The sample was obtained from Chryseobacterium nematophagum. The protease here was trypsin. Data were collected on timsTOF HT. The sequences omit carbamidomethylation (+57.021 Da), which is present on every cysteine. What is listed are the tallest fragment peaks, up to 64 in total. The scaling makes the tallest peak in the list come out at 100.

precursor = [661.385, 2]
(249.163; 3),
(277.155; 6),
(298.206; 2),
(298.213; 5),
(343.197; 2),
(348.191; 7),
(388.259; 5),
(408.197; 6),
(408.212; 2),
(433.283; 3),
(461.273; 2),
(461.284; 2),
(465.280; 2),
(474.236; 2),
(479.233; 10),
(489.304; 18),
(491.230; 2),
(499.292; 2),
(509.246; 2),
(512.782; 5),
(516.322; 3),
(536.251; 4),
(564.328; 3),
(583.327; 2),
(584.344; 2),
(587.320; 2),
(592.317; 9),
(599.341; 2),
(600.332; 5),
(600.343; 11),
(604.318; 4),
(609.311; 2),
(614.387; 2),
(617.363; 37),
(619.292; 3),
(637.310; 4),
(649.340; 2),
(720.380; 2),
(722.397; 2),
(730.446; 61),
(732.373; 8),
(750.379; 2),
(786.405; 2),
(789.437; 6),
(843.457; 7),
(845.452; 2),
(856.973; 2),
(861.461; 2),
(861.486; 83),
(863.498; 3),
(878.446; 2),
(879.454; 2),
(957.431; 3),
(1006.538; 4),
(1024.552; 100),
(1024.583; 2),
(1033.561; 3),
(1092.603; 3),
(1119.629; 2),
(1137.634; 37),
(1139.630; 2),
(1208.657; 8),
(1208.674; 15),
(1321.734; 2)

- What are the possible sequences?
  IAIYMIQTIQK, probability 99%

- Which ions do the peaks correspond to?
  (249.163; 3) ?,
(277.155; 6) internal-IY,
(298.206; 2) ?,
(298.213; 5) b3,
(343.197; 2) internal-IQT,
(348.191; 7) internal-AIY,
(388.259; 5) y3,
(408.197; 6) internal-IYM,
(408.212; 2) ?,
(433.283; 3) a4,
(461.273; 2) b4,
(461.284; 2) ?,
(465.280; 2) ?,
(474.236; 2) internal-MIQT,
(479.233; 10) internal-AIYM,
(489.304; 18) y4,
(491.230; 2) ?,
(499.292; 2) ?,
(509.246; 2) ?,
(512.782; 5) y8(2+),
(516.322; 3) ?,
(536.251; 4) internal-YMIQ,
(564.328; 3) ?,
(583.327; 2) ?,
(584.344; 2) ?,
(587.320; 2) ?,
(592.317; 9) b5,
(599.341; 2) ?,
(600.332; 5) y5-17,
(600.343; 11) ?,
(604.318; 4) ?,
(609.311; 2) ?,
(614.387; 2) ?,
(617.363; 37) y5,
(619.292; 3) ?,
(637.310; 4) ?,
(649.340; 2) ?,
(720.380; 2) ?,
(722.397; 2) ?,
(730.446; 61) y6,
(732.373; 8) ?,
(750.379; 2) ?,
(786.405; 2) ?,
(789.437; 6) ?,
(843.457; 7) ?,
(845.452; 2) ?,
(856.973; 2) ?,
(861.461; 2) ?,
(861.486; 83) y7,
(863.498; 3) ?,
(878.446; 2) ?,
(879.454; 2) ?,
(957.431; 3) ?,
(1006.538; 4) y8-18,
(1024.552; 100) y8,
(1024.583; 2) ?,
(1033.561; 3) ?,
(1092.603; 3) ?,
(1119.629; 2) y9-18,
(1137.634; 37) y9,
(1139.630; 2) ?,
(1208.657; 8) ?,
(1208.674; 15) y10,
(1321.734; 2) ?

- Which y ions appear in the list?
  y3, y4, y5, y6, y7, y8, y9 and y10.